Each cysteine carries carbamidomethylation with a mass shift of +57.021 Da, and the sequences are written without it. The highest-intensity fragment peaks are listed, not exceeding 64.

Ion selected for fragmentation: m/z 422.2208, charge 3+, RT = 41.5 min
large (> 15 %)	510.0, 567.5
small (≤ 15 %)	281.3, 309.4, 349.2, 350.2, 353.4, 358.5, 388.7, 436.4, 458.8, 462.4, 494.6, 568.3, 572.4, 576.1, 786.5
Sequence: MN(+0.98)FRPGVLSSR - 90%
Error: +0.9 ppm
From protein: Inter-alpha-trypsin inhibitor heavy chain H4 (ITIH4, Q14624)
Protein's organism: Homo sapiens
Observed mass: 1263.641 Da
Order not fixed by the main ion series: P5-V7, S9-R11
Annotation: y3 (349.2), y7 2+ (358.5), y8 2+ (436.4), y4 (462.4), y9 2+ (510.0), y10 2+ (567.5)

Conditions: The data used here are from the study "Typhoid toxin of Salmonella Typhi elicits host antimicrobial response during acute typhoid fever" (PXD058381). This sample is of Homo sapiens origin. The sample: material: blood plasma, immunodepleted of 14 abundant proteins. The peptides result from digestion with trypsin. For these measurements the instrument was LTQ Orbitrap Elite and fragmentation was done by CID. MS2 resolution: low (0.5 m/z tolerance).